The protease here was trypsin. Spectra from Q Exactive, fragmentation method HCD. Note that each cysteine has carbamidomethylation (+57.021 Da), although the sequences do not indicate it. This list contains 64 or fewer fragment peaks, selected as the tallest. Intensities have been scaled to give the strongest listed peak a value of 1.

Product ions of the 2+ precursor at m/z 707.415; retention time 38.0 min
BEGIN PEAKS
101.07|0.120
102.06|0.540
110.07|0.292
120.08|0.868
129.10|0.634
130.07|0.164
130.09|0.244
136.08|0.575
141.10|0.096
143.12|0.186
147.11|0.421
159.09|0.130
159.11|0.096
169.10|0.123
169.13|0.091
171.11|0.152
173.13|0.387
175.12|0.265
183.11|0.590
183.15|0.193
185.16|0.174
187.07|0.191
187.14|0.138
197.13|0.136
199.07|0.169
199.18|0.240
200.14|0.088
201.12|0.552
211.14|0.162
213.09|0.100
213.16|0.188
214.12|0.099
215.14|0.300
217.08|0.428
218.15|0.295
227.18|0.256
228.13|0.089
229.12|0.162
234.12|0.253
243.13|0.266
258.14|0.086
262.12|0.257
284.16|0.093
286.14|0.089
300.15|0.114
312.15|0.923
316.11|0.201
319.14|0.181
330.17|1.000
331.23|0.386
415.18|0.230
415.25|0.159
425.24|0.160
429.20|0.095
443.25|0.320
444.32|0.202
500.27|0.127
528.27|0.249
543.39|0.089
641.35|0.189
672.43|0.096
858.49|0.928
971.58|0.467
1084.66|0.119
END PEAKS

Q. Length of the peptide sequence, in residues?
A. It has 13 residues.

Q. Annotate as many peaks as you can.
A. 147.11 (y1 +K), 218.15 (y2 +A), 331.23 (y3 +L), 444.32 (y4 +I), 543.39 (y5 +V), 672.43 (y6 +E), 858.49 (y8 +GQ[+0.9840]), 971.58 (y9 +L), 1084.66 (y10 +L), 201.12 (b2 +LS), 330.17 (b3 +E), 443.25 (b4 +L), 129.10 (y1-H2O), 130.09 (y1-NH3), 200.14 (y2-H2O), 183.11 (b2-H2O), 312.15 (b3-H2O), 425.24 (b4-H2O), 173.13 (a2), 415.25 (a4), 143.12 (internal-LG-CO), 171.11 (internal-LG), 185.16 (internal-VI-CO), 187.07 (internal-GQ[+0.9840]), 199.07 (internal-SE-H2O), 199.18 (internal-LL-CO), 213.16 (internal-VI), 215.14 (internal-EL-CO), 217.08 (internal-SE), 227.18 (internal-LL), 229.12 (internal-EV), 243.13 (internal-EL), 300.15 (internal-LGQ[+0.9840]), 316.11 (internal-GQ[+0.9840]E), 415.18 (internal-GQ[+0.9840]EV), 429.20 (internal-LGQ[+0.9840]E), 102.06 (imm E)

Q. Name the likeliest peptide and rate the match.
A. LSELLGQ[+0.9840]EVILAK
P(correct): 98%

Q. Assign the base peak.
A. m/z 330.17: b3, the first 3 residues (LSE), charge 1+.